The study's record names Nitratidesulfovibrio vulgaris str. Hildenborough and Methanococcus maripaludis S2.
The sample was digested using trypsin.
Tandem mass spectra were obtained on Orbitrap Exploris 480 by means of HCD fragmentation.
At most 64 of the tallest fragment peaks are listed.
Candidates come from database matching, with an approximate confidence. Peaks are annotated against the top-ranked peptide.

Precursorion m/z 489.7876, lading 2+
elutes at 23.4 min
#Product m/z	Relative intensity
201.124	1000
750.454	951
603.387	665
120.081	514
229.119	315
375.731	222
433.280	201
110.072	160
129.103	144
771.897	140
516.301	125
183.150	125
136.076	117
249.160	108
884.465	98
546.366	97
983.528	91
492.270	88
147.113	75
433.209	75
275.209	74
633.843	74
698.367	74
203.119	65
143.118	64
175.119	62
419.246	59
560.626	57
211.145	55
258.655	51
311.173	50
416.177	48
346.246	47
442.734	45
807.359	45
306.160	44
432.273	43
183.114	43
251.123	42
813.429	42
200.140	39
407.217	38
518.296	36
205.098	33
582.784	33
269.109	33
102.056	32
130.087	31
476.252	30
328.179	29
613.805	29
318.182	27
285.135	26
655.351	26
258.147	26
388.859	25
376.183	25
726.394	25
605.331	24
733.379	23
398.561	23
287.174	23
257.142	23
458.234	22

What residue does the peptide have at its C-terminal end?
K = lysine.

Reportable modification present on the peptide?
Modifications to report: none.

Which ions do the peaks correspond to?
  147.11 y1 +K
  275.21 y2 +K
  346.25 y3 +A
  433.28 y4 +S
  546.37 y5 +I
  603.39 y6 +G
  750.45 y7 +F
  375.73 y7++
  432.27 y8++ +L
  229.12 b2 +DL
  433.21 b4 +FG
  129.10 y1-H2O
  130.09 y1-NH3
  201.12 a2
  200.14 internal AK
  205.10 internal FG
  258.15 internal GIS
  287.17 internal SAK
  318.18 internal LFG
  120.08 F immonium

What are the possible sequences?
DLFGISAKK
Estimated probability: 0.99
Probably mixed in: YIPIVASAHETIR (3+), giving y1 175.12, y4 518.30, y5 655.35, y6 726.39, y7 813.43, y8 884.47, y9 983.53